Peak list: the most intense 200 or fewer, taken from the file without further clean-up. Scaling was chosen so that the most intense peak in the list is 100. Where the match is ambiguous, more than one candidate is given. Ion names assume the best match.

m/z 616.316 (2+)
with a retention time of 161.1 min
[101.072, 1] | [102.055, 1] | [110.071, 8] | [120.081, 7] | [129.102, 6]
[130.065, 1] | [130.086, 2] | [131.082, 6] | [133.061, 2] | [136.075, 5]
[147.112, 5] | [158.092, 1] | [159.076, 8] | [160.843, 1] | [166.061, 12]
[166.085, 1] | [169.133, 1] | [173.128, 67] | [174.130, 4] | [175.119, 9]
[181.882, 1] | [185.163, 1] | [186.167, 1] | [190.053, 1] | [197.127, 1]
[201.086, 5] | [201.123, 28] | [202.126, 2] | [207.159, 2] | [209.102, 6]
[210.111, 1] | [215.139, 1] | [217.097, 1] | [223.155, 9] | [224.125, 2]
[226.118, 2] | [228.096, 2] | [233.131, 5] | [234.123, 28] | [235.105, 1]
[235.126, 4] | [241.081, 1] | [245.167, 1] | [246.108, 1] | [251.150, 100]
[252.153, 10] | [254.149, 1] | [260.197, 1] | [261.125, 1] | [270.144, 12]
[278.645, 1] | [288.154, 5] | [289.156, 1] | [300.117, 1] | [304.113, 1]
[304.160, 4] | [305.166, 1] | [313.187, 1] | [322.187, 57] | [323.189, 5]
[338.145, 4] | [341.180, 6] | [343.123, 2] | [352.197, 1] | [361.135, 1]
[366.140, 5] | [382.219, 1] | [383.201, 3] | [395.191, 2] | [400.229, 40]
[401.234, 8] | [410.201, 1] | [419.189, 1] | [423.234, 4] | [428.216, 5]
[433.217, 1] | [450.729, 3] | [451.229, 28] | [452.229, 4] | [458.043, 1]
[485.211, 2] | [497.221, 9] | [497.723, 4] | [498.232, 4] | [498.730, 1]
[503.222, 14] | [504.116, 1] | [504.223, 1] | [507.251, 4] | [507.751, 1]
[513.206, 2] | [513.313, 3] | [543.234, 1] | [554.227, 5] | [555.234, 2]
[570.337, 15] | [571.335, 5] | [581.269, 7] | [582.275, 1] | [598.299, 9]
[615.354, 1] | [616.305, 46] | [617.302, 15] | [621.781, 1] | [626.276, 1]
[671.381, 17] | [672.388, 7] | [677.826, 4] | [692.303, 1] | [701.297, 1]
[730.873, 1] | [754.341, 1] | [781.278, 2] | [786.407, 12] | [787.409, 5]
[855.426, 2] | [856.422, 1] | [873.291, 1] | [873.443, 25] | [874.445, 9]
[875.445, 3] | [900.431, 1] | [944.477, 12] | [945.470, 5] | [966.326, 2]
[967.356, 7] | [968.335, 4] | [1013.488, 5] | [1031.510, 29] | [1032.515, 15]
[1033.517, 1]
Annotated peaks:
173.13  a2
400.23  y3
1031.51  y10
201.12  b2
873.44  y8
671.38  y6
1032.52  y10 13C
570.34  y5
270.14  b3-H2O
786.41  y7
944.48  y9
175.12  y1
874.45  y8 13C
159.08  int. SA
401.23  y3 13C
672.39  y6 13C
131.08  int. SA-CO
341.18  b4-H2O
428.22  b5-H2O
787.41  y7 13C
288.15  b3
1013.49  y10-H2O
174.13  a2 13C
507.25  y10-H2O++
383.20  y3-NH3
875.45  y8 13C2
513.31  y4
855.43  y8-H2O
202.13  b2 13C
226.12  int. PQ
228.10  int. SAS-H2O
304.11  int. SDT
246.11  int. SAS
1033.52  y10 13C2
507.75  y10-H2O++ 13C
856.42  y8-H2O 13C
382.22  y3-H2O
158.09  y1-NH3
543.23  b6-H2O
289.16  b3 13C
361.14  int. SASD
101.07  Imm-Q
Assignment: SLSASDTGLPQR
Estimated confidence: very strong, 99%
Intensity explained: 42%
Organism: Homo sapiens
Neutral mass: 1230.617 Da

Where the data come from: Sample from Homo sapiens. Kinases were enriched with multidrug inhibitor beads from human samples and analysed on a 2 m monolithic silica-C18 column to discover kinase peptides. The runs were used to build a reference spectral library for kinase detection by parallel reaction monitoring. Recorded for this sample: extract: multidrug inhibitor bead kinase enrichment; method: 2 m monolithic silica-C18 column, Q Exactive. How were the ions fragmented? By HCD.